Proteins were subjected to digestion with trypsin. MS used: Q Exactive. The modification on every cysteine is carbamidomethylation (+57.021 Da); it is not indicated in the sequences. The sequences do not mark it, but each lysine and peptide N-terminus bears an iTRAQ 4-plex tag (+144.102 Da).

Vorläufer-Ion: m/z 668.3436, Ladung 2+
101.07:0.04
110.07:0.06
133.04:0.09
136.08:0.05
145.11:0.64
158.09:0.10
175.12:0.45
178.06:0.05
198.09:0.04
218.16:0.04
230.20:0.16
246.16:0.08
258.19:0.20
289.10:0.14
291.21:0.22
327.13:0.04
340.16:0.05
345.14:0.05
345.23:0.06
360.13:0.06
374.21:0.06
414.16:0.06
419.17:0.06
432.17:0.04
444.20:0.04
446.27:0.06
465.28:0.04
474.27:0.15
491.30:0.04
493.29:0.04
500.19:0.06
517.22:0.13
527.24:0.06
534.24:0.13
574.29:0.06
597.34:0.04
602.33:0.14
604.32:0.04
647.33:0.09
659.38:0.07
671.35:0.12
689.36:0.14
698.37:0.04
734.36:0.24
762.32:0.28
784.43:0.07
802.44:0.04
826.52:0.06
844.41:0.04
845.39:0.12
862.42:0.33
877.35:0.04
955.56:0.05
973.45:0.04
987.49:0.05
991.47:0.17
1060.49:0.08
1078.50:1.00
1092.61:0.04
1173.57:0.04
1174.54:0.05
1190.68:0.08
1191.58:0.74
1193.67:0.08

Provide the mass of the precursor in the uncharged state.
1334.673 Da, where the mass equals 2 times (m/z − 1.00728).

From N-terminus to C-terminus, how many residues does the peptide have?
A total of 10 residues.

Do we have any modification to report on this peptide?
Negative.

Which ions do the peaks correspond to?
101.07 imm Q; 133.04 imm C(cam); 145.11 tag ion; 158.09 y1-NH3; 175.12 y1; 230.20 a1; 246.16 y2; 258.19 b1; 289.10 CQ internal; 327.13 SEQ-H2O internal; 345.14 SEQ internal; 345.23 b2; 360.13 CQA internal; 374.21 y3; 432.17 SEQS internal; 446.27 a3; 474.27 b3; 517.22 y4-NH3; 534.24 y4; 602.33 b4; 647.33 y5; 671.35 b5-H2O; 689.36 b5; 734.36 y6; 784.43 b6-H2O; 802.44 b6; 844.41 y7-H2O; 845.39 y7-NH3; 862.42 y7; 973.45 y8-H2O; 991.47 y8; 1060.49 y9-H2O; 1078.50 y9

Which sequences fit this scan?
ISEQSICQAR (very strong, 99%)